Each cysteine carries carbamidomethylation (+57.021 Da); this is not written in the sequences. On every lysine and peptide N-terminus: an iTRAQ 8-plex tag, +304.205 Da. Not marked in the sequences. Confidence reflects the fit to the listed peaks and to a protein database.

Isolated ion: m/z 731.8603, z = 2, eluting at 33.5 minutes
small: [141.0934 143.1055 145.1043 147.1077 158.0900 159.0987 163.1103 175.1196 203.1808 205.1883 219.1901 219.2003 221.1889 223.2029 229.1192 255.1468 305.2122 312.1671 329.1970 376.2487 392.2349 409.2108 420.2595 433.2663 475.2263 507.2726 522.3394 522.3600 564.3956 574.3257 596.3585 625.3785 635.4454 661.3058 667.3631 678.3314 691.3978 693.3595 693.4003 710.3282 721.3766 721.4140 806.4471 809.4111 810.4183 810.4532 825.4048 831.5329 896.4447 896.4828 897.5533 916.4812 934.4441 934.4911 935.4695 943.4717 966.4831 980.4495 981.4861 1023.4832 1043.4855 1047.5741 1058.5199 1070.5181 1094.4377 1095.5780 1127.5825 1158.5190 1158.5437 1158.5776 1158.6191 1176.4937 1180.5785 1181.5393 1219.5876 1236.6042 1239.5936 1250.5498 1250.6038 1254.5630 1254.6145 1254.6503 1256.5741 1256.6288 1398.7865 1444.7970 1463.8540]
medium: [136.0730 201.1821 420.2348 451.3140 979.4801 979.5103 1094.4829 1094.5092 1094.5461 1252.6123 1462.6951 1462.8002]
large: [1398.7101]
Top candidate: DM[Oxidation]AFWYGPR
Confidence in the match: probable, 90%
Modifications: oxidation on M2
Elemental formula: C61[13C]7H95N16[15N]O17S
Calculated monoisotopic mass: 1461.7018 Da
Mass error: +2.9 ppm
Explained intensity: 16%
Protein: Heme oxygenase (HMOX1, A0ABI7Z282)
Species: Felis catus
Observed mass: 1461.706 Da
Order not fixed by the main ion series: W5-Y6, G7-P8
Fragment ions: imm(Y) = 136.0730; y1-NH3 = 158.0900; y1 = 175.1196; y2-NH3 = 255.1468; whole tag = 305.2122; y3-NH3 = 312.1671; y3 = 329.1970; b1 = 420.2348; y4-NH3 = 475.2263; y5-NH3 = 661.3058; y5 = 678.3314; y6 = 825.4048; y7 = 896.4447; y8-CH4SO = 979.4801; y8 = 1043.4855

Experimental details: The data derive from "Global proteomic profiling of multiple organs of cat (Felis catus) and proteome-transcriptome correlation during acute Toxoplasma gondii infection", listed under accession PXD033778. Sample source (organism): Felis catus. Recorded for this sample: time: 7 days post-infection. Proteolytic enzyme: trypsin. The mass spectrometer used for acquisition was TripleTOF 5600.